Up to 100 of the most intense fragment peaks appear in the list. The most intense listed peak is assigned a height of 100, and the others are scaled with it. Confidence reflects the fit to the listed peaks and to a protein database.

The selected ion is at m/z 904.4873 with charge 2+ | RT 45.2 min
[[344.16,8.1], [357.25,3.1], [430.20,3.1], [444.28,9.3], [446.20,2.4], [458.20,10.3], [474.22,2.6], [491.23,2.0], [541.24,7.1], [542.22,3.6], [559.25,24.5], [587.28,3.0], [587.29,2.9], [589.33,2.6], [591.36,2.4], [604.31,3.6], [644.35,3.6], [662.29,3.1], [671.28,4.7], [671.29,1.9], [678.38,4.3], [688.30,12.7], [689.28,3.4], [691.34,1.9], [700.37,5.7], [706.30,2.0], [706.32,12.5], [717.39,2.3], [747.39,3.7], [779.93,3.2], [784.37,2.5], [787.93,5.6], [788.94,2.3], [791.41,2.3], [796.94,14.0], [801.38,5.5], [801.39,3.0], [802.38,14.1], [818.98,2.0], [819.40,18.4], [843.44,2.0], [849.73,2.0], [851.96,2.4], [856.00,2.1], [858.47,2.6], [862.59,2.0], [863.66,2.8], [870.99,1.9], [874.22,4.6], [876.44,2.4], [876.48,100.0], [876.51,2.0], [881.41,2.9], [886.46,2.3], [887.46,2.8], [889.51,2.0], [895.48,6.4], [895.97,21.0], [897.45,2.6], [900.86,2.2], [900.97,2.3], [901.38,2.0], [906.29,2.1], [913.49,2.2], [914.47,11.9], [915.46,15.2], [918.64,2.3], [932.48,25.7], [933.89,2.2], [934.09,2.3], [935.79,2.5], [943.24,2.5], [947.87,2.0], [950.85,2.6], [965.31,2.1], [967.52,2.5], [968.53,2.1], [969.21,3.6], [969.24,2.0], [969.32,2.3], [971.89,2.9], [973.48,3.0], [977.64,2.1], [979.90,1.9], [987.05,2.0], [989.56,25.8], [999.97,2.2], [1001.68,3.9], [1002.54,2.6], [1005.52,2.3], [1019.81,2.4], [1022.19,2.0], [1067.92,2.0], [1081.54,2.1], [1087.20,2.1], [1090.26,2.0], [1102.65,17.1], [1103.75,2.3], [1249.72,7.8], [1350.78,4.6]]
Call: SQQNTFLIPTSFSPLK
Match probability: 0.99
Formula: C83H130N20O25
Monoisotopic mass: 1806.9516 Da
Share of listed intensity explained: 70%
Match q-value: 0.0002
Protein: Protein NipSnap homolog 3B (Nipsnap3b, Q9CQE1)
Taxon: Mus musculus
Precursor neutral mass: 1806.960 Da
Stretches of unproven order: S1-Q2, P9-T10, P14-K16
Ion assignments: b3 (344.16), y3 (357.25), a4 (430.20), y4 (444.28), b4 (458.20), QNTF internal (491.23), b5-H2O (541.24), b5-NH3 (542.22), b5 (559.25), y5 (591.36), y6 (678.38), b6-H2O (688.30), b6-NH3 (689.28), b6 (706.32), y14-H2O++ (787.93), a7 (791.41), y14++ (796.94), b7-H2O (801.39), b7-NH3 (802.38), b7 (819.40), y15-H2O++ (851.96), y8-H2O (858.47), y8 (876.48), precursor-H2O++ (895.48), precursor-NH3++ (895.97), b8-H2O (914.47), b8-NH3 (915.46), b8 (932.48), y9 (989.56), y10 (1102.65), y11 (1249.72), y12 (1350.78)

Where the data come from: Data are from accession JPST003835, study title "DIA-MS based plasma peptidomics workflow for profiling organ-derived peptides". The biological material was derived from Mus musculus. Recorded for this sample: material: liver; extract: endogenous peptide extract. Undigested sample; no protease applied. Spectra were acquired on timsTOF HT.